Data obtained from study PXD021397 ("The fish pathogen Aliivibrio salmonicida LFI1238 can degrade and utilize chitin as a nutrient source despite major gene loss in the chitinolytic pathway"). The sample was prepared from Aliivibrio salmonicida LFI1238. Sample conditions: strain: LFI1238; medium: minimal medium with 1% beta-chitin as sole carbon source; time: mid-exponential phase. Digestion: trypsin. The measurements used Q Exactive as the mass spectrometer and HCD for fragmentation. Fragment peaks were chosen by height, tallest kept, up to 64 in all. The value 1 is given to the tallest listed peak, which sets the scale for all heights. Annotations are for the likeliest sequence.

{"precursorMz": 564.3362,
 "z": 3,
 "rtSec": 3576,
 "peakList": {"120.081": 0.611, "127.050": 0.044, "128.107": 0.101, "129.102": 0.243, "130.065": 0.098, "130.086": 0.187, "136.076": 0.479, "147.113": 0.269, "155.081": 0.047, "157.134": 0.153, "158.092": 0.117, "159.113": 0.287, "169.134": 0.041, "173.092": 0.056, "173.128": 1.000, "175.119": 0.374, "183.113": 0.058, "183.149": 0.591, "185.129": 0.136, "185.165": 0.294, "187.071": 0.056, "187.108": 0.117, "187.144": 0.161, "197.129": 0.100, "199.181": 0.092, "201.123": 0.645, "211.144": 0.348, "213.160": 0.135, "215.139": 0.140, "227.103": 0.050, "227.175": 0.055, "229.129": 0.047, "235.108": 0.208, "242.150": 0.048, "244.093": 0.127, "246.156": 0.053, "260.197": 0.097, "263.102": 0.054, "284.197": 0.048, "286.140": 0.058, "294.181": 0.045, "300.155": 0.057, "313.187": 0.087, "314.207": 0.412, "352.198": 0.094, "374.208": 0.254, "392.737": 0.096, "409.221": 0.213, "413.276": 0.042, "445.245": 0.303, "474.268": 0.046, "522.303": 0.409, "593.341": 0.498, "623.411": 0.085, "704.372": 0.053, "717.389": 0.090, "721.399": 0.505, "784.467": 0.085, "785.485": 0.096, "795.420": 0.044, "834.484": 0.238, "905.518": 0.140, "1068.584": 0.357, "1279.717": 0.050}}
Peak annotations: 175.12 (y1) | 246.16 (y2) | 409.22 (y3) | 522.30 (y4) | 593.34 (y5) | 721.40 (y6) | 834.48 (y7) | 905.52 (y8) | 1068.58 (y9) | 201.12 (b2) | 314.21 (b3) | 413.28 (b4) | 623.41 (b6) | 158.09 (y1-NH3) | 229.13 (y2-NH3) | 704.37 (y6-NH3) | 183.11 (b2-H2O) | 173.13 (a2) | 157.13 (internal AI-CO) | 169.13 (internal VP-CO) | 183.15 (internal PI-CO) | 185.13 (internal AI) | 185.17 (internal IV-CO) | 197.13 (internal VP) | 199.18 (internal II-CO) | 211.14 (internal PI) | 213.16 (internal IV) | 227.18 (internal II) | 235.11 (internal YA) | 242.15 (internal IQ) | 313.19 (internal AIQ) | 374.21 (internal PIY) | 445.25 (internal PIYA) | 136.08 (imm. Y)
Likeliest peptide: SIIVPIYAIQAIYAR
Chance of being right: 99%
Chemical formula: C81H131N19O20
Monoisotopic mass: 1689.9818 Da
Explained intensity: 71%
Backbone bonds with an ion: 12 of 14
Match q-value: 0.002
From protein: Stringent starvation protein B (sspB, B6ELI9)
Protein positions: 82-96
Taxon: Aliivibrio salmonicida
Neutral mass: 1689.987 Da
Order not shown by the fragments: S1-I2, P5-I6